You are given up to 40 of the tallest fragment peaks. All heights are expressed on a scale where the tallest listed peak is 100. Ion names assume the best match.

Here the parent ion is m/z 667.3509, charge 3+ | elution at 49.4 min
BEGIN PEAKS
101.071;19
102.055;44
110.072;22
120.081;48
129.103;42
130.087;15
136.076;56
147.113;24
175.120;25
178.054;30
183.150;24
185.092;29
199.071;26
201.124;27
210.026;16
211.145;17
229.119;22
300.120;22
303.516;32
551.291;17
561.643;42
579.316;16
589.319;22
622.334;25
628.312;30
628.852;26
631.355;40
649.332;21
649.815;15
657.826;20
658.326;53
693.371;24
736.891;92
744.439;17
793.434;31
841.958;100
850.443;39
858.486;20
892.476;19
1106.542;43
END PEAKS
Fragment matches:
147.113 → y1
631.355 → y6
744.439 → y7
858.486 → y8
579.316 → y11^2
628.852 → y12^2
693.371 → y13^2
736.891 → y14^2
793.434 → y15^2
841.958 → y16^2
561.643 → y16^3
892.476 → y17^2
129.103 → y1-H2O
130.087 → y1-NH3
199.071 → b2-H2O
300.120 → b3-H2O
102.055 → a1
183.150 → PL-CO internal
185.092 → PS internal
201.124 → LS internal
211.145 → PL internal
229.119 → EV internal
Potential peptides: {"ESTPLSEVGELNIGSRPSK": "99%"}
Chemical formula: C84H142N24O32
Bonds covered: 11 of 18
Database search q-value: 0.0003
From protein: Phosphoenolpyruvate carboxylase (ppc, A0ABT6TCB8)
Protein positions: 729-747
Residues the ladder does not order: E1-S2, G9-L11, G14-S18

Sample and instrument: The material is from Cohnella sp. Conditions of this sample: strain: 56 VKM B-36720; genome: JAZDQE000000000; material: culture supernatant (secretome); extract: in-gel tryptic digest. The protease here was trypsin. The measurements used Q Exactive HF as the mass spectrometer and HCD for fragmentation.